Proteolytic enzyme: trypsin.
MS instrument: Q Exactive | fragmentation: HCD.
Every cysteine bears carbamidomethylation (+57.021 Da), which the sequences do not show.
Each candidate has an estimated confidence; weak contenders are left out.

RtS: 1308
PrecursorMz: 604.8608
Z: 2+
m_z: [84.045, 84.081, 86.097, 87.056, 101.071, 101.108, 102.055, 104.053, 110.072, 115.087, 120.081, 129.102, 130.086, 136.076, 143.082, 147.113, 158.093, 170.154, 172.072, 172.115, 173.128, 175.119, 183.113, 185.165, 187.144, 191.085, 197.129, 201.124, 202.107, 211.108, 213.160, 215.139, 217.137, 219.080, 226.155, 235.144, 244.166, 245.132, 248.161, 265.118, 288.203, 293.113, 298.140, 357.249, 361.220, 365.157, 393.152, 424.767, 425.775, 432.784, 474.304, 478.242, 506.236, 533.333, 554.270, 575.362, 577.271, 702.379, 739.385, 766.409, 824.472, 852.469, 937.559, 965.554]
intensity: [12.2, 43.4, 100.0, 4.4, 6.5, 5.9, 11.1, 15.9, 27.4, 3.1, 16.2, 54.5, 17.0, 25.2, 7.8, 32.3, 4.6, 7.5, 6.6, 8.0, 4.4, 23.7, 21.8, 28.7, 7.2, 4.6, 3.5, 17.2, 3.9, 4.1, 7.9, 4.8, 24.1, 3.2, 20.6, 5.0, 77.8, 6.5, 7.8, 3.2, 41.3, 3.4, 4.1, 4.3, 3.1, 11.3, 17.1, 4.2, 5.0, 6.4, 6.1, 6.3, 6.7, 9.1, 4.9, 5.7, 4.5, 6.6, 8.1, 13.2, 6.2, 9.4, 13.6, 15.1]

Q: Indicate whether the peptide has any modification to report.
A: Yes, modified as follows: carbamylation on the N-terminus.

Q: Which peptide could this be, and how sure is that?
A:
- [Carbamyl]-QLRPNSILPK: 0.85
- another sequence or form: 0.15

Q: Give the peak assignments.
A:
86.097 imm. L/I
244.166 y2
129.102 y1-H2O
84.081 imm. K-NH3
147.113 y1
226.155 y2-H2O
130.086 y1-NH3
965.554 b8
937.559 a8
84.045 imm. Q-NH3
852.469 b7
739.385 b6
172.072 b1
101.071 imm. Q
824.472 a7
101.108 imm. K
87.056 imm. N
357.249 y3